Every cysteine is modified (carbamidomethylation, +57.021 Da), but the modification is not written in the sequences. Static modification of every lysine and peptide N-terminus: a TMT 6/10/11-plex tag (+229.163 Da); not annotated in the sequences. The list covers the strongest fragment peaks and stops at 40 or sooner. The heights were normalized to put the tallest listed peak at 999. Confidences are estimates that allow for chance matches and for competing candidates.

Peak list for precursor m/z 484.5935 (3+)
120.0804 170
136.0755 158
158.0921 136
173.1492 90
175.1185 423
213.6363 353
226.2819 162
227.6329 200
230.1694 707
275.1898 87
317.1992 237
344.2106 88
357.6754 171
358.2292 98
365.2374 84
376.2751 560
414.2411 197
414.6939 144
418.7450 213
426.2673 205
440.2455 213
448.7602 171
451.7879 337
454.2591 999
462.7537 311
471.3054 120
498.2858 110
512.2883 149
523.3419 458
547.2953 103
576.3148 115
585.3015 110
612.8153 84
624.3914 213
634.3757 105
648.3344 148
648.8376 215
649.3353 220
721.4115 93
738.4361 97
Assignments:
y1 +K 376.2751
y2 +F 523.3419
y3 +T 624.3914
y4 +N 738.4361
b1 +S 317.1992
b2 +H 454.2591
b2(2+) 227.6329
b3 +M 585.3015
b4(2+) +E 357.6754
b5(2+) +N 414.6939
y4-NH3 721.4115
a2 426.2673
imm(F) 120.0804
tag ion 230.1694
Likeliest peptide: SHMENTFK (prob. 99%)
Mods: only the fixed ones | Monoisotopic mass: 1450.7644 Da | Explained intensity: 49% | Backbone bonds with an ion: 7 of 7 | Protein: Kinesin-like protein KIF20B (KIF20B, Q96Q89) | Location: 788-795 | Organism: Homo sapiens | Residues the ladder does not order: none

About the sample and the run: The sample originates from Homo sapiens. Protease: trypsin. Acquisition: HCD on Orbitrap Fusion.